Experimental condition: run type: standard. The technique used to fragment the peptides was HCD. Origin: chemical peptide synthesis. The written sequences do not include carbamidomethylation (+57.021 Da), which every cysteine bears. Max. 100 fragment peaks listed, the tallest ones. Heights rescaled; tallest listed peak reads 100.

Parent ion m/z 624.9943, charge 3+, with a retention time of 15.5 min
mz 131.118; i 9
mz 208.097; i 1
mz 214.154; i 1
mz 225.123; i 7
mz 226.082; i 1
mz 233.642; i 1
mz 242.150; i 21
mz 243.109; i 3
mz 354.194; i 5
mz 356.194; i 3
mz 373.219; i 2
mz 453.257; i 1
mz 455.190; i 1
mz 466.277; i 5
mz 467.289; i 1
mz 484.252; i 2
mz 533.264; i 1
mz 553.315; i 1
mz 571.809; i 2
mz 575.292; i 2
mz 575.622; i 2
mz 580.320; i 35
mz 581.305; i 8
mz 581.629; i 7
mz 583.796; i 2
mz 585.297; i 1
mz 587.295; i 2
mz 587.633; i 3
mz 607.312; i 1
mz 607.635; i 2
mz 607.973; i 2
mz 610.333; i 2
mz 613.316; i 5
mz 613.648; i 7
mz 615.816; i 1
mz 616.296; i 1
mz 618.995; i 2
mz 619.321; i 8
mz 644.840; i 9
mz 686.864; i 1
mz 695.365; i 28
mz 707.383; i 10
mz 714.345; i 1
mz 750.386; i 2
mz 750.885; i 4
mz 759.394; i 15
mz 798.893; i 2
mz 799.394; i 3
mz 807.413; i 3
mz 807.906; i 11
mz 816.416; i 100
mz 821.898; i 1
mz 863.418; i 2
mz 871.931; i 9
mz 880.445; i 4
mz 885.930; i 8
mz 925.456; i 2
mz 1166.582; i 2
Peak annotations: 466.28: y4, 233.64: y4++, 553.32: y5, 610.33: y6, 707.38: y7, 354.19: y7++, 580.32: y11++, 644.84: y12++, 695.37: y13++, 759.39: y14++, 816.42: y15++, 880.45: y16++, 587.30: y16+++, 242.15: b2, 356.19: b3, 484.25: b4, 585.30: b5, 714.35: b6, 1166.58: b10, 583.80: b10++, 571.81: y11-NH3++, 750.39: y14-H2O++, 750.89: y14-NH3++, 807.41: y15-H2O++, 807.91: y15-NH3++, 871.93: y16-NH3++, 225.12: b2-NH3, 575.29: b10-NH3++, 214.15: a2, 619.00: p-H2O+++, 619.32: p-NH3+++, 243.11: int(QN), 453.26: int(PRAQ), 587.63: y16+++ M+1
Putative IDs:
1. LQNQTEPRAQPGSPPPR - 99%
PTMs: none; Formula: C79H129N27O26; Precursor error: +0.5 ppm; Bonds covered: 10 of 16; Observed mass: 1871.961 Da; Residues the ladder does not order: P7-Q10, P14-R17